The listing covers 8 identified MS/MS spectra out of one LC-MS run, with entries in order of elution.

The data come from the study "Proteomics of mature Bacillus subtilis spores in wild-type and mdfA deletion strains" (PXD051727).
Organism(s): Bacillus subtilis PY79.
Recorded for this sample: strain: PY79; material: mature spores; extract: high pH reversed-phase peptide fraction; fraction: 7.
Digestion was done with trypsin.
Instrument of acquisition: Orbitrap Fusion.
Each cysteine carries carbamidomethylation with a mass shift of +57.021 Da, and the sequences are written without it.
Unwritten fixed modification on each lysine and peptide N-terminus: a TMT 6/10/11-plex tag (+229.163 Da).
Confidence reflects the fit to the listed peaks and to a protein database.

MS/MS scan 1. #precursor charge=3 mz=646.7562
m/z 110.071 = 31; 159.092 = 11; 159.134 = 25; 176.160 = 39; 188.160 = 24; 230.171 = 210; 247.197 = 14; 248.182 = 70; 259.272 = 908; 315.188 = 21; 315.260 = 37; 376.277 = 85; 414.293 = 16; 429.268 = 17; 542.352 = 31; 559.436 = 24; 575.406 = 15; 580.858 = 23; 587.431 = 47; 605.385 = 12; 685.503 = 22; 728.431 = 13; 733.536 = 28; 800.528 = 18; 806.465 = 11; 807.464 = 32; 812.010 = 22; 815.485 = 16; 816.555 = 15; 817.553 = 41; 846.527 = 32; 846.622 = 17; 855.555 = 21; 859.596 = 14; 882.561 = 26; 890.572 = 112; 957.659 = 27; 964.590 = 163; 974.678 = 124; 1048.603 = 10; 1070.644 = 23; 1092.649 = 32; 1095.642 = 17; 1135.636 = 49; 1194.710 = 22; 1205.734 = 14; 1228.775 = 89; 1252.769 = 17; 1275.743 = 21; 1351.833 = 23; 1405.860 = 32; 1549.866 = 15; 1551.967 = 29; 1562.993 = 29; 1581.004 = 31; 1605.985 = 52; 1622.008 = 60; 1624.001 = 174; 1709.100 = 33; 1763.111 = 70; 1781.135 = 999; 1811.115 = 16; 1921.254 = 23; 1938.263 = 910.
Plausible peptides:
#1 KVYDQLKK (prob. 90%)
Mods: only the fixed ones
Precursor error: -0.9 ppm
Bonds covered: 6 of 7
Source protein: Putative ABC transporter substrate-binding lipoprotein YhfQ (yhfQ, C0SP94)
Peak annotations:
m/z 110.071 = 31 <none>; 159.092 = 11 <none>; 159.134 = 25 <none>; 176.160 = 39 <none>; 188.160 = 24 <none>; 230.171 = 210 <tag ion>; 247.197 = 14 <none>; 248.182 = 70 <none>; 259.272 = 908 <none>; 315.188 = 21 <none>; 315.260 = 37 <none>; 376.277 = 85 <y1>; 414.293 = 16 <none>; 429.268 = 17 <none>; 542.352 = 31 <none>; 559.436 = 24 <a1>; 575.406 = 15 <none>; 580.858 = 23 <none>; 587.431 = 47 <b1>; 605.385 = 12 <none>; 685.503 = 22 <none>; 728.431 = 13 <none>; 733.536 = 28 <y2>; 800.528 = 18 <none>; 806.465 = 11 <none>; 807.464 = 32 <none>; 812.010 = 22 <none>; 815.485 = 16 <none>; 816.555 = 15 <none>; 817.553 = 41 <none>; 846.527 = 32 <none>; 846.622 = 17 <y3>; 855.555 = 21 <none>; 859.596 = 14 <none>; 882.561 = 26 <none>; 890.572 = 112 <none>; 957.659 = 27 <y4-NH3>; 964.590 = 163 <b4>; 974.678 = 124 <y4>; 1048.603 = 10 <none>; 1070.644 = 23 <none>; 1092.649 = 32 <b5>; 1095.642 = 17 <none>; 1135.636 = 49 <none>; 1194.710 = 22 <none>; 1205.734 = 14 <b6>; 1228.775 = 89 <none>; 1252.769 = 17 <y6>; 1275.743 = 21 <none>; 1351.833 = 23 <y7>; 1405.860 = 32 <none>; 1549.866 = 15 <none>; 1551.967 = 29 <none>; 1562.993 = 29 <b7>; 1581.004 = 31 <none>; 1605.985 = 52 <none>; 1622.008 = 60 <none>; 1624.001 = 174 <none>; 1709.100 = 33 <none>; 1763.111 = 70 <none>; 1781.135 = 999 <none>; 1811.115 = 16 <none>; 1921.254 = 23 <none>; 1938.263 = 910 <precursor>.

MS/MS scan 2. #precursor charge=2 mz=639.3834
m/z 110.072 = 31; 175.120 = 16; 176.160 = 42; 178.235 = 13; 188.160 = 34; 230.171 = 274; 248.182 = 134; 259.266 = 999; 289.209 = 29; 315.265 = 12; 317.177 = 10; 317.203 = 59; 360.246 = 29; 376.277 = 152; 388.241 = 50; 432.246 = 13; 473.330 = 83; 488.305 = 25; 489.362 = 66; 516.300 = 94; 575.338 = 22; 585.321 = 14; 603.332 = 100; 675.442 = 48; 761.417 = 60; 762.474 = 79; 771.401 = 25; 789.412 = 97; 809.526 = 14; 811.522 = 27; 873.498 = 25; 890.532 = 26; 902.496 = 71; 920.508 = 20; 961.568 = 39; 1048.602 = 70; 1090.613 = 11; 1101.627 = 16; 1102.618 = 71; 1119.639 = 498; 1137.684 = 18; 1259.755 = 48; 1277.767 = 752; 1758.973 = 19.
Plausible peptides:
#1 SAQSWLK (prob. 99%)
Mods: only the fixed ones
Precursor error: -1.8 ppm
Bonds covered: 6 of 6
Source protein: 2-oxoglutaramate amidase (mtnU, O31664)
Peak annotations:
m/z 110.072 = 31 <none>; 175.120 = 16 <none>; 176.160 = 42 <none>; 178.235 = 13 <none>; 188.160 = 34 <none>; 230.171 = 274 <tag ion>; 248.182 = 134 <none>; 259.266 = 999 <none>; 289.209 = 29 <a1>; 315.265 = 12 <none>; 317.177 = 10 <none>; 317.203 = 59 <b1>; 360.246 = 29 <a2>; 376.277 = 152 <y1>; 388.241 = 50 <b2>; 432.246 = 13 <none>; 473.330 = 83 <none>; 488.305 = 25 <a3>; 489.362 = 66 <y2>; 516.300 = 94 <b3>; 575.338 = 22 <a4>; 585.321 = 14 <b4-H2O>; 603.332 = 100 <b4>; 675.442 = 48 <y3>; 761.417 = 60 <a5>; 762.474 = 79 <y4>; 771.401 = 25 <b5-H2O>; 789.412 = 97 <b5>; 809.526 = 14 <none>; 811.522 = 27 <none>; 873.498 = 25 <y5-NH3>; 890.532 = 26 <y5>; 902.496 = 71 <b6>; 920.508 = 20 <none>; 961.568 = 39 <y6>; 1048.602 = 70 <none>; 1090.613 = 11 <none>; 1101.627 = 16 <none>; 1102.618 = 71 <none>; 1119.639 = 498 <none>; 1137.684 = 18 <none>; 1259.755 = 48 <none>; 1277.767 = 752 <precursor>; 1758.973 = 19 <none>.

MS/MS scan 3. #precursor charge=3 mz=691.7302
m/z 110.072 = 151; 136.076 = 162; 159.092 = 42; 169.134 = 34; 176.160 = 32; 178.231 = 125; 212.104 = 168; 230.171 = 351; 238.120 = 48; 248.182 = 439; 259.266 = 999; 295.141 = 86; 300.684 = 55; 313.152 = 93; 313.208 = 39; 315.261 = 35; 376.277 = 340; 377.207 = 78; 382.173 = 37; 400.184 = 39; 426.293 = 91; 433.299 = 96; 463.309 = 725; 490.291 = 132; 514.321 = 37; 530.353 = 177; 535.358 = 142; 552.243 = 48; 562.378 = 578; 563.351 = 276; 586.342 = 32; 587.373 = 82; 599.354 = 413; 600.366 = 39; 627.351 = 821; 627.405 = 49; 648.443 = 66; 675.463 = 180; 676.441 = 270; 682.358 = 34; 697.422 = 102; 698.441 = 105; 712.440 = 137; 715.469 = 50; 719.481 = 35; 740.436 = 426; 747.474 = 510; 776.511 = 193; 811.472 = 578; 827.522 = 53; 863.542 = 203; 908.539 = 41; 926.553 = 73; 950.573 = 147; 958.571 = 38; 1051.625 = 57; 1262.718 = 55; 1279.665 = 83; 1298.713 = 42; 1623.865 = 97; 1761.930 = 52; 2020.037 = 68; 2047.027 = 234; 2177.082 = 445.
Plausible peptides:
#1 M[Oxidation]IHLAPNTSSTIVSK (prob. 99%)
Mods: oxidation on M1
Precursor error: -0.9 ppm
Bonds covered: 13 of 14
Source protein: Iron-sulfur cluster assembly protein SufB (sufB, O32162)
Peak annotations:
m/z 110.072 = 151 <imm H>; 136.076 = 162 <none>; 159.092 = 42 <none>; 169.134 = 34 <none>; 176.160 = 32 <none>; 178.231 = 125 <none>; 212.104 = 168 <internal-PN>; 230.171 = 351 <tag ion>; 238.120 = 48 <none>; 248.182 = 439 <none>; 259.266 = 999 <none>; 295.141 = 86 <internal-PNT-H2O>; 300.684 = 55 <none>; 313.152 = 93 <internal-PNT>; 313.208 = 39 <none>; 315.261 = 35 <none>; 376.277 = 340 <y1>; 377.207 = 78 <b1>; 382.173 = 37 <none>; 400.184 = 39 <internal-PNTS>; 426.293 = 91 <b2-CH4SO>; 433.299 = 96 <none>; 463.309 = 725 <y2>; 490.291 = 132 <b2>; 514.321 = 37 <none>; 530.353 = 177 <none>; 535.358 = 142 <none>; 552.243 = 48 <none>; 562.378 = 578 <y3>; 563.351 = 276 <b3-CH4SO>; 586.342 = 32 <none>; 587.373 = 82 <none>; 599.354 = 413 <a3>; 600.366 = 39 <none>; 627.351 = 821 <b3>; 627.405 = 49 <none>; 648.443 = 66 <none>; 675.463 = 180 <y4>; 676.441 = 270 <b4-CH4SO>; 682.358 = 34 <none>; 697.422 = 102 <none>; 698.441 = 105 <none>; 712.440 = 137 <a4>; 715.469 = 50 <none>; 719.481 = 35 <none>; 740.436 = 426 <b4>; 747.474 = 510 <b5-CH4SO>; 776.511 = 193 <y5>; 811.472 = 578 <b5>; 827.522 = 53 <none>; 863.542 = 203 <y6>; 908.539 = 41 <none>; 926.553 = 73 <none>; 950.573 = 147 <y7>; 958.571 = 38 <b7-CH4SO>; 1051.625 = 57 <y8>; 1262.718 = 55 <y10>; 1279.665 = 83 <b10-H2O>; 1298.713 = 42 <none>; 1623.865 = 97 <none>; 1761.930 = 52 <none>; 2020.037 = 68 <none>; 2047.027 = 234 <none>; 2177.082 = 445 <none>.

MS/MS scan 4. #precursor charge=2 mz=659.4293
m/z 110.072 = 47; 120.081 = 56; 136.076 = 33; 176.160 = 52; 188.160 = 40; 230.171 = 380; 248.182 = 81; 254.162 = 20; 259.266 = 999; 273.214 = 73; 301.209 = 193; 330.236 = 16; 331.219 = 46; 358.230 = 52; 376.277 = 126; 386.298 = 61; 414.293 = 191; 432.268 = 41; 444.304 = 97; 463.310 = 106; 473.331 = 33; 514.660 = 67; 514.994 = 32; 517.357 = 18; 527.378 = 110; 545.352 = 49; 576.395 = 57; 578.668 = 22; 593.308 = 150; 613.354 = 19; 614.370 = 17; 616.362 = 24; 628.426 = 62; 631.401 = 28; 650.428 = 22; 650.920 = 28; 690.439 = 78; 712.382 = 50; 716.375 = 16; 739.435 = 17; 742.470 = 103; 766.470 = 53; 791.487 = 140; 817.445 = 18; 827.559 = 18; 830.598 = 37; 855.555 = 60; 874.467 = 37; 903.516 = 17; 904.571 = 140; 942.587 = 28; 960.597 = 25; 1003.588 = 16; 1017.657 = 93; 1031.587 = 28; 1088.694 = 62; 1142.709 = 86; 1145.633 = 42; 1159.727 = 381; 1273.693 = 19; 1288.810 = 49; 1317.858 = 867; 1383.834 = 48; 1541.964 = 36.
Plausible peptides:
#1 AILTNLSK (prob. 99%)
Mods: only the fixed ones
Precursor error: +0.5 ppm
Bonds covered: 7 of 7
Source protein: Regulator of sigma-W protease RasP (rasP, O31754)
Peak annotations:
m/z 110.072 = 47 <none>; 120.081 = 56 <none>; 136.076 = 33 <none>; 176.160 = 52 <none>; 188.160 = 40 <none>; 230.171 = 380 <tag ion>; 248.182 = 81 <none>; 254.162 = 20 <none>; 259.266 = 999 <none>; 273.214 = 73 <a1>; 301.209 = 193 <b1>; 330.236 = 16 <none>; 331.219 = 46 <none>; 358.230 = 52 <none>; 376.277 = 126 <y1>; 386.298 = 61 <a2>; 414.293 = 191 <b2>; 432.268 = 41 <none>; 444.304 = 97 <none>; 463.310 = 106 <y2>; 473.331 = 33 <none>; 514.660 = 67 <none>; 514.994 = 32 <none>; 517.357 = 18 <none>; 527.378 = 110 <b3>; 545.352 = 49 <none>; 576.395 = 57 <y3>; 578.668 = 22 <none>; 593.308 = 150 <none>; 613.354 = 19 <none>; 614.370 = 17 <none>; 616.362 = 24 <none>; 628.426 = 62 <b4>; 631.401 = 28 <none>; 650.428 = 22 <precursor-H2O++>; 650.920 = 28 <precursor-NH3++>; 690.439 = 78 <y4>; 712.382 = 50 <none>; 716.375 = 16 <none>; 739.435 = 17 <none>; 742.470 = 103 <b5>; 766.470 = 53 <none>; 791.487 = 140 <y5>; 817.445 = 18 <none>; 827.559 = 18 <a6>; 830.598 = 37 <none>; 855.555 = 60 <b6>; 874.467 = 37 <none>; 903.516 = 17 <none>; 904.571 = 140 <y6>; 942.587 = 28 <b7>; 960.597 = 25 <none>; 1003.588 = 16 <none>; 1017.657 = 93 <y7>; 1031.587 = 28 <none>; 1088.694 = 62 <none>; 1142.709 = 86 <none>; 1145.633 = 42 <none>; 1159.727 = 381 <none>; 1273.693 = 19 <none>; 1288.810 = 49 <none>; 1317.858 = 867 <precursor>; 1383.834 = 48 <none>; 1541.964 = 36 <none>.

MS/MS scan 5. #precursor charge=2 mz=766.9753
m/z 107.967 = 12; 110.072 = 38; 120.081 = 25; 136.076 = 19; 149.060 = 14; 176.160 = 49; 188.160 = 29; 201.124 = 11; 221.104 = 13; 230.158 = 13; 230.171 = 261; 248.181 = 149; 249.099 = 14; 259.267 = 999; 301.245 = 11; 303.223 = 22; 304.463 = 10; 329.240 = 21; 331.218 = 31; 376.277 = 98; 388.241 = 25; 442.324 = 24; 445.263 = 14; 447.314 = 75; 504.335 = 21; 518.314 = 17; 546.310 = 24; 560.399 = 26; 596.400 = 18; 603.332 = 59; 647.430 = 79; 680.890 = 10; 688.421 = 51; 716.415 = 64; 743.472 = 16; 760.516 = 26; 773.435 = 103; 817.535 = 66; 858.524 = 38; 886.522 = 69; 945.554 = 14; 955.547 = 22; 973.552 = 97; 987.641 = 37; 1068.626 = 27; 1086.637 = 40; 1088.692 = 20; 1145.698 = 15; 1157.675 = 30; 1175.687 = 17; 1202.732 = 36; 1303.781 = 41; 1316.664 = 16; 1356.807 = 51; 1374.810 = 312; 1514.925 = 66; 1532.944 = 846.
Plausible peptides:
#1 TGGTGLGLSIAK (prob. 99%)
Mods: only the fixed ones
Precursor error: +1.4 ppm
Bonds covered: 11 of 11
Source protein: Sensor histidine kinase YkoH (ykoH, O34638)
Peak annotations:
m/z 107.967 = 12 <none>; 110.072 = 38 <none>; 120.081 = 25 <none>; 136.076 = 19 <none>; 149.060 = 14 <none>; 176.160 = 49 <none>; 188.160 = 29 <none>; 201.124 = 11 <none>; 221.104 = 13 <none>; 230.158 = 13 <none>; 230.171 = 261 <tag ion>; 248.181 = 149 <none>; 249.099 = 14 <none>; 259.267 = 999 <none>; 301.245 = 11 <none>; 303.223 = 22 <a1>; 304.463 = 10 <none>; 329.240 = 21 <none>; 331.218 = 31 <b1>; 376.277 = 98 <y1>; 388.241 = 25 <b2>; 442.324 = 24 <none>; 445.263 = 14 <b3>; 447.314 = 75 <y2>; 504.335 = 21 <none>; 518.314 = 17 <a4>; 546.310 = 24 <b4>; 560.399 = 26 <y3>; 596.400 = 18 <none>; 603.332 = 59 <b5>; 647.430 = 79 <y4>; 680.890 = 10 <none>; 688.421 = 51 <a6>; 716.415 = 64 <b6>; 743.472 = 16 <none>; 760.516 = 26 <y5>; 773.435 = 103 <b7>; 817.535 = 66 <y6>; 858.524 = 38 <a8>; 886.522 = 69 <b8>; 945.554 = 14 <a9>; 955.547 = 22 <b9-H2O>; 973.552 = 97 <b9>; 987.641 = 37 <y8>; 1068.626 = 27 <b10-H2O>; 1086.637 = 40 <b10>; 1088.692 = 20 <y9>; 1145.698 = 15 <none>; 1157.675 = 30 <b11>; 1175.687 = 17 <none>; 1202.732 = 36 <y11>; 1303.781 = 41 <none>; 1316.664 = 16 <none>; 1356.807 = 51 <none>; 1374.810 = 312 <none>; 1514.925 = 66 <none>; 1532.944 = 846 <precursor>.

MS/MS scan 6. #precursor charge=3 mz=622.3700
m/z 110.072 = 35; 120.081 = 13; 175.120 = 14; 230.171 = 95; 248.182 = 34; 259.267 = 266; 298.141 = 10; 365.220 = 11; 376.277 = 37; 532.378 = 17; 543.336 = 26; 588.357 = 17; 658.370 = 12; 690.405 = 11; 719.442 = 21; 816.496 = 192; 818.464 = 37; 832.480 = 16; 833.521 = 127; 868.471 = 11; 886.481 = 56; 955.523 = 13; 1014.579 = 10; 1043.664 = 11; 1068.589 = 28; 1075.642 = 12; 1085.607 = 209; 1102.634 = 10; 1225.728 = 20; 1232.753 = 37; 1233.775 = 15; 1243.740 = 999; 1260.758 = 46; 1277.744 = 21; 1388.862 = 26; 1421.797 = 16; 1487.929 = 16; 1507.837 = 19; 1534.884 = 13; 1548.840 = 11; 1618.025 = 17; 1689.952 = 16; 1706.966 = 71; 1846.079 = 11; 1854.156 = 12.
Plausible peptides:
#1 TLGSPFVLSSDRK (prob. 90%)
Mods: only the fixed ones
Precursor error: +3.1 ppm
Bonds covered: 6 of 12
Source protein: NAD kinase 2 (nadK2, O34934)
Peak annotations:
m/z 110.072 = 35 <none>; 120.081 = 13 <imm F>; 175.120 = 14 <none>; 230.171 = 95 <tag ion>; 248.182 = 34 <none>; 259.267 = 266 <none>; 298.141 = 10 <none>; 365.220 = 11 <none>; 376.277 = 37 <y1>; 532.378 = 17 <y2>; 543.336 = 26 <none>; 588.357 = 17 <b4>; 658.370 = 12 <none>; 690.405 = 11 <none>; 719.442 = 21 <none>; 816.496 = 192 <none>; 818.464 = 37 <none>; 832.480 = 16 <b6>; 833.521 = 127 <none>; 868.471 = 11 <none>; 886.481 = 56 <none>; 955.523 = 13 <none>; 1014.579 = 10 <none>; 1043.664 = 11 <none>; 1068.589 = 28 <none>; 1075.642 = 12 <none>; 1085.607 = 209 <none>; 1102.634 = 10 <none>; 1225.728 = 20 <none>; 1232.753 = 37 <none>; 1233.775 = 15 <none>; 1243.740 = 999 <none>; 1260.758 = 46 <none>; 1277.744 = 21 <y9>; 1388.862 = 26 <none>; 1421.797 = 16 <y11>; 1487.929 = 16 <none>; 1507.837 = 19 <none>; 1534.884 = 13 <y12>; 1548.840 = 11 <none>; 1618.025 = 17 <none>; 1689.952 = 16 <none>; 1706.966 = 71 <none>; 1846.079 = 11 <none>; 1854.156 = 12 <none>.

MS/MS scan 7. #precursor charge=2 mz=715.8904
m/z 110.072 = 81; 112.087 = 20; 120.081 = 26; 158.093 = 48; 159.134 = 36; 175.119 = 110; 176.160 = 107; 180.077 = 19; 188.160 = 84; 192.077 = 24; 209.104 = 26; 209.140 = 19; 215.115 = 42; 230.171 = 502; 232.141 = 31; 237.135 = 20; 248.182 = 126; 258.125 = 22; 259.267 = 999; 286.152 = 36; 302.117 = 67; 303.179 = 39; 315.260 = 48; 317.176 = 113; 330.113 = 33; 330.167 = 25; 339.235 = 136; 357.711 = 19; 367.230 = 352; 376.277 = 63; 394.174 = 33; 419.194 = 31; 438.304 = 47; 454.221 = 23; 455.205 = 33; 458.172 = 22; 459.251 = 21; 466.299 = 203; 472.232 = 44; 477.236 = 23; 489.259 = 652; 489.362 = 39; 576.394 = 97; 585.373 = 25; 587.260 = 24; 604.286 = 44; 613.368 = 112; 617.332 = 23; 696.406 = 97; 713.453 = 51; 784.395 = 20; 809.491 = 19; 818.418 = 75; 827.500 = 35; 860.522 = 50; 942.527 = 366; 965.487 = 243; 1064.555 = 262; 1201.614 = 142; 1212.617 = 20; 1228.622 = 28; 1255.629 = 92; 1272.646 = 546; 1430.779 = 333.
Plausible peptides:
#1 HVFTIDWAGR (prob. 99%)
Mods: only the fixed ones
Precursor error: -0.5 ppm
Bonds covered: 8 of 9
Source protein: Polyribonucleotide nucleotidyltransferase (pnp, P50849)
Peak annotations:
m/z 110.072 = 81 <imm H>; 112.087 = 20 <imm R-NH3>; 120.081 = 26 <imm F>; 158.093 = 48 <y1-NH3>; 159.134 = 36 <none>; 175.119 = 110 <y1>; 176.160 = 107 <none>; 180.077 = 19 <none>; 188.160 = 84 <none>; 192.077 = 24 <none>; 209.104 = 26 <none>; 209.140 = 19 <none>; 215.115 = 42 <y2-NH3>; 230.171 = 502 <tag ion>; 232.141 = 31 <y2>; 237.135 = 20 <none>; 248.182 = 126 <none>; 258.125 = 22 <internal-WA>; 259.267 = 999 <none>; 286.152 = 36 <y3-NH3>; 302.117 = 67 <internal-DW>; 303.179 = 39 <y3>; 315.260 = 48 <none>; 317.176 = 113 <none>; 330.113 = 33 <none>; 330.167 = 25 <internal-TID>; 339.235 = 136 <a1>; 357.711 = 19 <none>; 367.230 = 352 <b1>; 376.277 = 63 <none>; 394.174 = 33 <none>; 419.194 = 31 <none>; 438.304 = 47 <a2>; 454.221 = 23 <none>; 455.205 = 33 <none>; 458.172 = 22 <none>; 459.251 = 21 <none>; 466.299 = 203 <b2>; 472.232 = 44 <y4-NH3>; 477.236 = 23 <internal-FTID>; 489.259 = 652 <y4>; 489.362 = 39 <none>; 576.394 = 97 <none>; 585.373 = 25 <a3>; 587.260 = 24 <y5-NH3>; 604.286 = 44 <y5>; 613.368 = 112 <b3>; 617.332 = 23 <none>; 696.406 = 97 <b4-H2O>; 713.453 = 51 <none>; 784.395 = 20 <none>; 809.491 = 19 <b5-H2O>; 818.418 = 75 <y7>; 827.500 = 35 <b5>; 860.522 = 50 <none>; 942.527 = 366 <b6>; 965.487 = 243 <y8>; 1064.555 = 262 <y9>; 1201.614 = 142 <none>; 1212.617 = 20 <none>; 1228.622 = 28 <none>; 1255.629 = 92 <none>; 1272.646 = 546 <none>; 1430.779 = 333 <precursor>.

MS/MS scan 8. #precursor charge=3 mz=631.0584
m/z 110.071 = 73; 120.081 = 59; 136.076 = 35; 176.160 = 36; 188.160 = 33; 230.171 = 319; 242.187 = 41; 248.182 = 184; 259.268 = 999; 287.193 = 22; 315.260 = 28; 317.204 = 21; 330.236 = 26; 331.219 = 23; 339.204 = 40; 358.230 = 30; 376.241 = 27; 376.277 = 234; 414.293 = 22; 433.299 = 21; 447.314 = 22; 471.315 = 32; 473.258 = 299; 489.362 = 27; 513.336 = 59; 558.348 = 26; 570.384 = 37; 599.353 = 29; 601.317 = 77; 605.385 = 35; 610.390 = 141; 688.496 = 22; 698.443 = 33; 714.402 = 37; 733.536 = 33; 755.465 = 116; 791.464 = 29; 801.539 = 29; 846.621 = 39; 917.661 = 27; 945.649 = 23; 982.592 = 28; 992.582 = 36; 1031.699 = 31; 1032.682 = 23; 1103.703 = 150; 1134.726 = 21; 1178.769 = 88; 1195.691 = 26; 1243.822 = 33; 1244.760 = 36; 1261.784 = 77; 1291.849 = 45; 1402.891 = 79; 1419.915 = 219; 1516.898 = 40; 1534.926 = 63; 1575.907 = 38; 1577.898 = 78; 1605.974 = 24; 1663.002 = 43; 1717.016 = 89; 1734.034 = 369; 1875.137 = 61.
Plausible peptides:
#1 ALGVQGINVTVPHK (prob. 99%)
Mods: only the fixed ones
Precursor error: +4.1 ppm
Bonds covered: 9 of 13
Source protein: Shikimate dehydrogenase (NADP(+)) (aroE, P54374)
Peak annotations:
m/z 110.071 = 73 <imm H>; 120.081 = 59 <none>; 136.076 = 35 <none>; 176.160 = 36 <none>; 188.160 = 33 <none>; 230.171 = 319 <tag ion>; 242.187 = 41 <none>; 248.182 = 184 <none>; 259.268 = 999 <none>; 287.193 = 22 <none>; 315.260 = 28 <none>; 317.204 = 21 <none>; 330.236 = 26 <none>; 331.219 = 23 <none>; 339.204 = 40 <none>; 358.230 = 30 <none>; 376.241 = 27 <none>; 376.277 = 234 <y1>; 414.293 = 22 <b2>; 433.299 = 21 <none>; 447.314 = 22 <none>; 471.315 = 32 <b3>; 473.258 = 299 <none>; 489.362 = 27 <none>; 513.336 = 59 <y2>; 558.348 = 26 <none>; 570.384 = 37 <b4>; 599.353 = 29 <none>; 601.317 = 77 <none>; 605.385 = 35 <none>; 610.390 = 141 <y3>; 688.496 = 22 <none>; 698.443 = 33 <b5>; 714.402 = 37 <none>; 733.536 = 33 <none>; 755.465 = 116 <b6>; 791.464 = 29 <none>; 801.539 = 29 <none>; 846.621 = 39 <none>; 917.661 = 27 <none>; 945.649 = 23 <none>; 982.592 = 28 <b8>; 992.582 = 36 <none>; 1031.699 = 31 <none>; 1032.682 = 23 <none>; 1103.703 = 150 <none>; 1134.726 = 21 <none>; 1178.769 = 88 <none>; 1195.691 = 26 <none>; 1243.822 = 33 <none>; 1244.760 = 36 <none>; 1261.784 = 77 <none>; 1291.849 = 45 <none>; 1402.891 = 79 <none>; 1419.915 = 219 <none>; 1516.898 = 40 <none>; 1534.926 = 63 <none>; 1575.907 = 38 <none>; 1577.898 = 78 <none>; 1605.974 = 24 <none>; 1663.002 = 43 <none>; 1717.016 = 89 <none>; 1734.034 = 369 <none>; 1875.137 = 61 <none>.